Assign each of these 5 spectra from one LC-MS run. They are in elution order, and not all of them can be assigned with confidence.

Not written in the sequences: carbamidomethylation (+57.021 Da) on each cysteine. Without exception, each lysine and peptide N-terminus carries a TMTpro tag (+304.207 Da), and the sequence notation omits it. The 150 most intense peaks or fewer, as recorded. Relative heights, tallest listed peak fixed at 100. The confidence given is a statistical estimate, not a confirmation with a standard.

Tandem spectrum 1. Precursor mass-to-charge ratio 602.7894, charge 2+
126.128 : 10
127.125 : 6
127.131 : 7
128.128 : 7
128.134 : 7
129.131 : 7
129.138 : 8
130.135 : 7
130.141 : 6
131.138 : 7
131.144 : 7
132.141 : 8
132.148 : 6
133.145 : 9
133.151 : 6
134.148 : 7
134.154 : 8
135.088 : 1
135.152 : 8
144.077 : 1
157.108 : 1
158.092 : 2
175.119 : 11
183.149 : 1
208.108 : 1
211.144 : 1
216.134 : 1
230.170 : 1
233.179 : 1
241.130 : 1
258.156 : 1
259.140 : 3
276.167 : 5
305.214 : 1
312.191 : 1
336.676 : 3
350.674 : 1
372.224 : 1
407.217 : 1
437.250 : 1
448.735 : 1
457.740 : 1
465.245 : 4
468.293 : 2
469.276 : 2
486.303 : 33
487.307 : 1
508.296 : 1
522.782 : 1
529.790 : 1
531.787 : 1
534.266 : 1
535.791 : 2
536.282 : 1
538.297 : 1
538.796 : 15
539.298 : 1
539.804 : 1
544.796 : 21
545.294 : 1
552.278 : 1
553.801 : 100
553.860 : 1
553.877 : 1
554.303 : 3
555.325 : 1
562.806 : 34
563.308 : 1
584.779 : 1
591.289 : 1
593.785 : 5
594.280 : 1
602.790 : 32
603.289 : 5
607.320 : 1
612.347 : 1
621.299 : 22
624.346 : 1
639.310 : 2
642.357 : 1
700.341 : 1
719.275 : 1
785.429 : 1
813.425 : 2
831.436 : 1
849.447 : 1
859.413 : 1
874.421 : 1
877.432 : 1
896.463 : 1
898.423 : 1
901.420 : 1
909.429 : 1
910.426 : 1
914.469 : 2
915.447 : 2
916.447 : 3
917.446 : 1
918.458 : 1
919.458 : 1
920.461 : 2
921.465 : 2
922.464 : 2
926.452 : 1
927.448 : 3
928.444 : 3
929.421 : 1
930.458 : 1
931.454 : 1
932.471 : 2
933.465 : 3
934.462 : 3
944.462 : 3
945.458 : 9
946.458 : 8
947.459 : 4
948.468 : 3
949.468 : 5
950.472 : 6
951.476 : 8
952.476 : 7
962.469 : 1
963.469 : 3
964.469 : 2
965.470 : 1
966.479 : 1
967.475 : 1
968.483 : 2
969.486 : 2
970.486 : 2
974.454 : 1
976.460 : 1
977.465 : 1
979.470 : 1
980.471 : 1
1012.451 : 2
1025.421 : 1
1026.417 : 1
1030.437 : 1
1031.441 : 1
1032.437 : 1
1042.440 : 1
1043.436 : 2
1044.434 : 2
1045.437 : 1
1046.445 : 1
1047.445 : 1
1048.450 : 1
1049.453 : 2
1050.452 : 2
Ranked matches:
1. CSS[+79.9663]PLTR (confidence 99%)
Share of listed intensity explained: 63%
Neutral mass: 1203.564 Da
Order not shown by the fragments: P4-L5
Fragment annotation:
tag reporter	126.13
tag reporter	127.13
tag reporter	127.13
tag reporter	128.13
tag reporter	128.13
tag reporter	129.13
tag reporter	129.14
tag reporter	130.14
tag reporter	130.14
tag reporter	131.14
tag reporter	131.14
tag reporter	132.14
tag reporter	132.15
tag reporter	133.15
tag reporter	133.15
tag reporter	134.15
tag reporter	134.15
tag reporter	135.15
y1-H2O	157.11
y1-NH3	158.09
y1	175.12
int. PL-CO	183.15
int. PL	211.14
y2-H2O	258.16
y2-NH3	259.14
y2	276.17
whole tag	305.21
int. PLT	312.19
y3-NH3	372.22
a1	437.25
b1	465.25
y4-H2O	468.29
y4-NH3	469.28
y4	486.30
y4 iso1	487.31
b2-H2O	534.27
b2	552.28
precursor-H3PO4++	553.80
precursor-H3PO4++ iso1	554.30
y5-H3PO4	555.33
precursor-H2O++	593.79
precursor++	602.79
precursor++ iso1	603.29
b3-H3PO4	621.30
y6-H3PO4	642.36
b3	719.28
b5-H3PO4	831.44
a5	901.42
b5	929.42
b6-H2O	1012.45

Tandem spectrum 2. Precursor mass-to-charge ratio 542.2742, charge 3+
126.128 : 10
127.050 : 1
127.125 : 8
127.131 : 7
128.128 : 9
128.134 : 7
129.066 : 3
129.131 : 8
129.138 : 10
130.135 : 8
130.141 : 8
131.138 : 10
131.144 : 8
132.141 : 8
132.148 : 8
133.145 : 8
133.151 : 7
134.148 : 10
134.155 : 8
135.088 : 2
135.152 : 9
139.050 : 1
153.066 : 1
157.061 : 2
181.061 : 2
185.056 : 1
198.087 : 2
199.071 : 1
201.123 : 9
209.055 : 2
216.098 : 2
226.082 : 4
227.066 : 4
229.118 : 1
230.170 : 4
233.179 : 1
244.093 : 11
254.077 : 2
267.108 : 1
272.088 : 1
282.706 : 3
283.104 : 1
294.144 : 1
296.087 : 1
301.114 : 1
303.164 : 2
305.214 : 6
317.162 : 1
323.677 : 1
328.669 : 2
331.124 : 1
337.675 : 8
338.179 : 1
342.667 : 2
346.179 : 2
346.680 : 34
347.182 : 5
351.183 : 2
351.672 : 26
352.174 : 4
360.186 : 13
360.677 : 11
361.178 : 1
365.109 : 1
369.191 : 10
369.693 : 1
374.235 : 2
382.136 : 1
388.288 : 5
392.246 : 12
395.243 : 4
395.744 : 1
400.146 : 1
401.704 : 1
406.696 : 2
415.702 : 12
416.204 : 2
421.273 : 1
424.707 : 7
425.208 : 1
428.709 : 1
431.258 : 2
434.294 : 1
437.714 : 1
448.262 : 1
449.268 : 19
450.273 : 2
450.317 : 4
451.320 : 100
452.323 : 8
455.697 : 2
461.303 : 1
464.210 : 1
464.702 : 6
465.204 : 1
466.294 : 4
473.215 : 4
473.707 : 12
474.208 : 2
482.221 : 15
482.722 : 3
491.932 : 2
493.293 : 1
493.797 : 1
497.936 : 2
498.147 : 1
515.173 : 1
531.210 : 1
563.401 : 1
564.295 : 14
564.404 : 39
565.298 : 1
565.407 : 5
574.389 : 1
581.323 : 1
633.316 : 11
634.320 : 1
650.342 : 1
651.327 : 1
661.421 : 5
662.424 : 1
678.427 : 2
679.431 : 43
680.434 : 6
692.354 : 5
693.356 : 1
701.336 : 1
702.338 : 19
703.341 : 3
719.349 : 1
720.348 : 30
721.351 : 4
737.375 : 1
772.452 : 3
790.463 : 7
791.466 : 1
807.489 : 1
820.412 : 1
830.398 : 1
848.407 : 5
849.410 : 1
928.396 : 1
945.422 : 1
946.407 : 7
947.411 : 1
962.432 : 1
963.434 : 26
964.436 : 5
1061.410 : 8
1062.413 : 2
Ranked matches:
1. SGDS[+79.9663]SQDLK (confidence 50%)
2. SGDSS[+79.9663]QDLK (confidence 50%)
Neutral mass: 1623.801 Da
Fragment annotation for the leading candidate:
tag reporter	126.13
tag reporter	127.13
tag reporter	127.13
tag reporter	128.13
tag reporter	128.13
tag reporter	129.13
tag reporter	129.14
tag reporter	130.14
tag reporter	130.14
tag reporter	131.14
tag reporter	131.14
tag reporter	132.14
tag reporter	132.15
tag reporter	133.15
tag reporter	133.15
tag reporter	134.15
tag reporter	134.16
tag reporter	135.15
int. SQ-H2O	198.09
int. DL-CO	201.12
int. SQ	216.10
int. DL	229.12
int. QD	244.09
y2++	282.71
whole tag	305.21
int. SQD	331.12
b1	392.25
y4-H2O++	395.24
y4-H2O++ iso1	395.74
a2	421.27
b2-H2O	431.26
y1-NH3	434.29
b2	449.27
b2 iso1	450.27
y1	451.32
y1 iso1	452.32
b3	564.30
y2	564.40
b3 iso1	565.30
y2 iso1	565.41
b4-H3PO4	633.32
b4-H3PO4 iso1	634.32
y3-H2O	661.42
y3-H2O iso1	662.42
y3	679.43
y3 iso1	680.43
b5-H3PO4	720.35
b5-H3PO4 iso1	721.35
y4-NH3	790.46
y4-NH3 iso1	791.47
y4	807.49
b6-H3PO4	848.41
b6-H3PO4 iso1	849.41
b7-H3PO4	963.43
b7-H3PO4 iso1	964.44
b7	1061.41
b7 iso1	1062.41

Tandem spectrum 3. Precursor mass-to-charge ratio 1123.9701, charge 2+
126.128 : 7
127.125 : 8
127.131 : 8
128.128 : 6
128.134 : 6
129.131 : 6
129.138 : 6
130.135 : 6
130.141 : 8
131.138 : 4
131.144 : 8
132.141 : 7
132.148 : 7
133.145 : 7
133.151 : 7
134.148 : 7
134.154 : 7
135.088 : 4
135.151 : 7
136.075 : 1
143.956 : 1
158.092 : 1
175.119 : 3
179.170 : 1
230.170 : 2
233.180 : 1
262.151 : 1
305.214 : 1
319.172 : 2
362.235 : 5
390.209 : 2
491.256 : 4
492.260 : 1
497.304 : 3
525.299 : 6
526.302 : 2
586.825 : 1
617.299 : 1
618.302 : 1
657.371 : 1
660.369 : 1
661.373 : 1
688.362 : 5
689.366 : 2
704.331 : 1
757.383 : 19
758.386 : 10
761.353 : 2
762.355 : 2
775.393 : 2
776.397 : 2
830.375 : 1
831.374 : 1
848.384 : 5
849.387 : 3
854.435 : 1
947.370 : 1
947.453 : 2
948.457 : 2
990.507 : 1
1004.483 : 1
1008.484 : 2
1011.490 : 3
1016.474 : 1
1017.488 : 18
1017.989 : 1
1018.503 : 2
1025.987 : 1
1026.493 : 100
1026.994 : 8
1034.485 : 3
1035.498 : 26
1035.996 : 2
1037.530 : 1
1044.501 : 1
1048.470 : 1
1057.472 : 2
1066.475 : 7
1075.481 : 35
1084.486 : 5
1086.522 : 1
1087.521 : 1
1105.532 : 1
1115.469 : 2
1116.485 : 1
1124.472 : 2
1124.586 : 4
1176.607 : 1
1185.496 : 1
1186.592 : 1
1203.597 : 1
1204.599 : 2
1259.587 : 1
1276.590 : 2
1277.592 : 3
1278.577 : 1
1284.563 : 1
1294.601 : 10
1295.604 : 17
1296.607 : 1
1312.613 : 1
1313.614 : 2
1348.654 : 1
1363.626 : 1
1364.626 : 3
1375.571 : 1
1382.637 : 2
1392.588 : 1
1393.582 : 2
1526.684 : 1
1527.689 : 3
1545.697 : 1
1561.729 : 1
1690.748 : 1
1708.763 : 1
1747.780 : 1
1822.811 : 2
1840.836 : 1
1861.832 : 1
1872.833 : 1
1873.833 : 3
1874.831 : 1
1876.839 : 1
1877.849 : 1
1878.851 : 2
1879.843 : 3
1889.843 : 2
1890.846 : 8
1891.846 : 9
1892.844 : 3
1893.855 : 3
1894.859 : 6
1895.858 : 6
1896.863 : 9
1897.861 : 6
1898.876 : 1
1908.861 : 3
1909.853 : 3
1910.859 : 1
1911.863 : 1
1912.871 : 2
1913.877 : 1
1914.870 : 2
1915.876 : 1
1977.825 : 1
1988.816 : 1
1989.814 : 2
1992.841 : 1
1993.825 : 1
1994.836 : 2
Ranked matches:
1. GYYS[+79.9663]PYSVSGSGS[+79.9663]TAGSR (confidence 75%)
2. GYYS[+79.9663]PYSVSGS[+79.9663]GSTAGSR (confidence 20%)
Neutral mass: 2245.926 Da
Fragment annotation for the leading candidate:
tag reporter	126.13
tag reporter	127.13
tag reporter	127.13
tag reporter	128.13
tag reporter	128.13
tag reporter	129.13
tag reporter	129.14
tag reporter	130.14
tag reporter	130.14
tag reporter	131.14
tag reporter	131.14
tag reporter	132.14
tag reporter	132.15
tag reporter	133.15
tag reporter	133.15
tag reporter	134.15
tag reporter	134.15
tag reporter	135.15
immonium Y	136.08
y1-NH3	158.09
y1	175.12
y2	262.15
whole tag	305.21
y3	319.17
b1	362.24
y4	390.21
y5	491.26
y5 iso1	492.26
a2	497.30
b2	525.30
b2 iso1	526.30
y7-H3PO4	617.30
y7-H3PO4 iso1	618.30
a3	660.37
b3	688.36
b3 iso1	689.37
y8-H3PO4	704.33
b4-H3PO4	757.38
b4-H3PO4 iso1	758.39
y9-H3PO4	761.35
y9-H3PO4 iso1	762.36
y10-H3PO4	848.38
y10-H3PO4 iso1	849.39
b5-H3PO4	854.44
y11-H3PO4	947.45
y12-H3PO4	1034.49
b6	1115.47
b8-H3PO4	1203.60
b8-H3PO4 iso1	1204.60
y14-H3PO4	1294.60
y14	1392.59
y14 iso1	1393.58

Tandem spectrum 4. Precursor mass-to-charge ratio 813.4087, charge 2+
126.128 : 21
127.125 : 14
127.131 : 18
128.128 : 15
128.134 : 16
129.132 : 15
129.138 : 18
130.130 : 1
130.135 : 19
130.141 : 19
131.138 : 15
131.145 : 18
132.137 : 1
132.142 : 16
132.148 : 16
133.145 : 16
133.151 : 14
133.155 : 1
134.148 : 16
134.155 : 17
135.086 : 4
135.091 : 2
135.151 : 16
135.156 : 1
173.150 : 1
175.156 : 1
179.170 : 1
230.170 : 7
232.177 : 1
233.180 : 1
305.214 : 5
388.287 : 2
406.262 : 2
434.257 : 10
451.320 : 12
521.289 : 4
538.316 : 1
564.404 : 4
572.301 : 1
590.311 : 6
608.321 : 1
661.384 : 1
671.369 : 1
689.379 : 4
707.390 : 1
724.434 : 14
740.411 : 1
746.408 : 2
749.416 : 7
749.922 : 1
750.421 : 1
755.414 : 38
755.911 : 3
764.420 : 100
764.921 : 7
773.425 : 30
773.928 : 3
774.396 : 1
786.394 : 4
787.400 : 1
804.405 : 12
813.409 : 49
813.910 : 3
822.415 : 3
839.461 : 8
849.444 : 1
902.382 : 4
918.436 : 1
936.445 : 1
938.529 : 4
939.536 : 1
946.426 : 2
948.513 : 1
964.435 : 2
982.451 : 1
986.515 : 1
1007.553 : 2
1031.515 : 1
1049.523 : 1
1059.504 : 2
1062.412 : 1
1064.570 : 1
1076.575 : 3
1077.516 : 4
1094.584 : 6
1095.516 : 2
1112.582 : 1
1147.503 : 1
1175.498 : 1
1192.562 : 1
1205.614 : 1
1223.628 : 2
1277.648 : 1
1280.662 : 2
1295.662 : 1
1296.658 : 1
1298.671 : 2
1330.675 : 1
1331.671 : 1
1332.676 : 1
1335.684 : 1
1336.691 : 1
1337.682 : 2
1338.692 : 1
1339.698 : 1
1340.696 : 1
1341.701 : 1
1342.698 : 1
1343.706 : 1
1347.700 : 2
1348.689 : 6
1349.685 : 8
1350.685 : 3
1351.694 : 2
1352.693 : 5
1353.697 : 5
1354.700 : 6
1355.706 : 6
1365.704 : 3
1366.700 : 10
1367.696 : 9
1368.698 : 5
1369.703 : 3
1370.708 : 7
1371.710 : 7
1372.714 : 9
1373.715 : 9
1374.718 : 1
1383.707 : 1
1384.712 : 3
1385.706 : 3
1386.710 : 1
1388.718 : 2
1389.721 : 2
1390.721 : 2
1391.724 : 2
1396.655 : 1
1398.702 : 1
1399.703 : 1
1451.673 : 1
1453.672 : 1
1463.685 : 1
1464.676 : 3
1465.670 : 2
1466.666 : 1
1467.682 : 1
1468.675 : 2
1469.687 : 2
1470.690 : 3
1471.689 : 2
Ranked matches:
1. ESS[+79.9663]VDCLK (confidence 98%)
Share of listed intensity explained: 66%
Neutral mass: 1624.803 Da
Order not shown by the fragments: none
Fragment annotation:
tag reporter	126.13
tag reporter	127.13
tag reporter	127.13
tag reporter	128.13
tag reporter	128.13
tag reporter	129.13
tag reporter	129.14
tag reporter	130.13
tag reporter	130.14
tag reporter	130.14
tag reporter	131.14
tag reporter	131.15
tag reporter	132.14
tag reporter	132.14
tag reporter	132.15
tag reporter	133.15
tag reporter	133.15
tag reporter	133.16
tag reporter	134.15
tag reporter	134.16
tag reporter	135.15
tag reporter	135.16
whole tag	305.21
a1	406.26
b1	434.26
y1	451.32
b2	521.29
y2	564.40
b3-H3PO4	590.31
b4-H3PO4	689.38
y3	724.43
precursor-H3PO4++	764.42
precursor-H3PO4++ iso1	764.92
precursor-H2O++	804.41
precursor++	813.41
precursor++ iso1	813.91
y4	839.46
b5	902.38
y5	938.53
y5 iso1	939.54
b6-H3PO4	964.44
y6-H3PO4	1007.55
b6	1062.41
b7-H3PO4	1077.52
y7-H3PO4	1094.58
a7	1147.50
b7	1175.50
y7	1192.56

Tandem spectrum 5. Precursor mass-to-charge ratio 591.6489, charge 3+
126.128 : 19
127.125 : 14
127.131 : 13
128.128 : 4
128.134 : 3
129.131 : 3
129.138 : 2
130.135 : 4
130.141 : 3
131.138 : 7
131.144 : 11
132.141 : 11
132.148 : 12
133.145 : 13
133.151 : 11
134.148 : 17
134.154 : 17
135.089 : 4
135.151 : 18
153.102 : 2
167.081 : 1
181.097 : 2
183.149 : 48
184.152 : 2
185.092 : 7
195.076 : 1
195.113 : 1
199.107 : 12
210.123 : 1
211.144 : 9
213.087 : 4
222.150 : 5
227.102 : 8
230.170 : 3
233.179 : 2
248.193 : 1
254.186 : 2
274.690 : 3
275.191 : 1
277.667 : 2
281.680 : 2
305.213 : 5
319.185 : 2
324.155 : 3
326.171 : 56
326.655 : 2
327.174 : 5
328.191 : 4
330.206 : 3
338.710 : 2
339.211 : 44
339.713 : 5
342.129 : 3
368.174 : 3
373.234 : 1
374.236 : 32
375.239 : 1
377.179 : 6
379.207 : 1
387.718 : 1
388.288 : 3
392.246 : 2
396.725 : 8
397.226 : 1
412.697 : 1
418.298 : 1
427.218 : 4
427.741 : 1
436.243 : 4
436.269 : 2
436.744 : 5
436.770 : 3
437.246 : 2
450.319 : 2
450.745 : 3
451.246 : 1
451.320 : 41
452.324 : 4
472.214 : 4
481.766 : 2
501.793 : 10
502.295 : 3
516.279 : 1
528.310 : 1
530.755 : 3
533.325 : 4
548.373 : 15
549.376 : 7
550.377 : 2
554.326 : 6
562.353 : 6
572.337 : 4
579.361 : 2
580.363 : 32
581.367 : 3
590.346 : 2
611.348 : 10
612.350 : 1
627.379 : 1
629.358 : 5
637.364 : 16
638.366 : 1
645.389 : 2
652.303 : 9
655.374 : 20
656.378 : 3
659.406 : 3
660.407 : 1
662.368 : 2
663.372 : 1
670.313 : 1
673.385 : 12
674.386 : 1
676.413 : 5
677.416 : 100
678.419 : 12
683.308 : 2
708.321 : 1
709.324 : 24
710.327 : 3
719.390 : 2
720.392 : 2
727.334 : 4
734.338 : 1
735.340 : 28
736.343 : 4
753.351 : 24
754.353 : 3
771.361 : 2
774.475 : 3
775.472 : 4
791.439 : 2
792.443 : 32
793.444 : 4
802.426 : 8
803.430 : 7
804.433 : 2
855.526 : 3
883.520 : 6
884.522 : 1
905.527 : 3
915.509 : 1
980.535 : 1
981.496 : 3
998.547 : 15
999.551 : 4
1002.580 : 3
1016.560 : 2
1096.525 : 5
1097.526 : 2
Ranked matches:
1. S[+79.9663]PTTPIDPEK (confidence 99%)
Share of listed intensity explained: 70%
Neutral mass: 1771.925 Da
Order not shown by the fragments: P2-T3
Fragment annotation:
tag reporter	126.13
tag reporter	127.13
tag reporter	127.13
tag reporter	128.13
tag reporter	128.13
tag reporter	129.13
tag reporter	129.14
tag reporter	130.14
tag reporter	130.14
tag reporter	131.14
tag reporter	131.14
tag reporter	132.14
tag reporter	132.15
tag reporter	133.15
tag reporter	133.15
tag reporter	134.15
tag reporter	134.15
tag reporter	135.15
int. PT-H2O	181.10
int. PI-CO	183.15
int. PI-CO iso1	184.15
int. DP-CO	185.09
int. PT	199.11
int. PI	211.14
int. DP	213.09
int. PE	227.10
y2-H2O++	281.68
whole tag	305.21
int. PID	326.17
int. PID iso1	327.17
y3-H2O++	330.21
y3++	339.21
y3++ iso1	339.71
int. DPE	342.13
y4-H2O++	387.72
y4++	396.73
y4++ iso1	397.23
int. TPID	427.22
y1	451.32
y1 iso1	452.32
b1	472.21
y6++	501.79
y6++ iso1	502.30
y2-H2O	562.35
b3-H3PO4	572.34
y2	580.36
y2 iso1	581.37
b3-H2O	652.30
y3-H2O	659.41
y3-H2O iso1	660.41
b3	670.31
b4-H3PO4	673.39
b4-H3PO4 iso1	674.39
y3	677.42
y3 iso1	678.42
b4-H2O	753.35
b4-H2O iso1	754.35
b4	771.36
y4	792.44
y4 iso1	793.44
b6-H3PO4	883.52
b6-H3PO4 iso1	884.52
y5	905.53
b6	981.50
b7-H3PO4	998.55
b7-H3PO4 iso1	999.55
y6	1002.58
b7	1096.53
b7 iso1	1097.53

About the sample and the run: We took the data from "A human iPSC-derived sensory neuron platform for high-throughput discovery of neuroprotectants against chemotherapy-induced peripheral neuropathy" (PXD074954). The sample originates from Homo sapiens. The study builds a human iPSC-derived sensory neuron model of paclitaxel-induced axon degeneration and screens kinase inhibitors for neuroprotection, identifying STE20 kinases (MAP4K4, MINK1, TNIK) as targets. This dataset holds the 24 high-pH reversed-phase fractions of one TMTpro 18plex phosphoproteome multiplex, in which the compared conditions are mixed within each run. The sample: run type: fraction series; extract: Fe-NTA phosphopeptide enrichment; fraction: 11. Digestion was done with trypsin. Fragmentation was carried out by HCD, with Orbitrap Ascend as the instrument.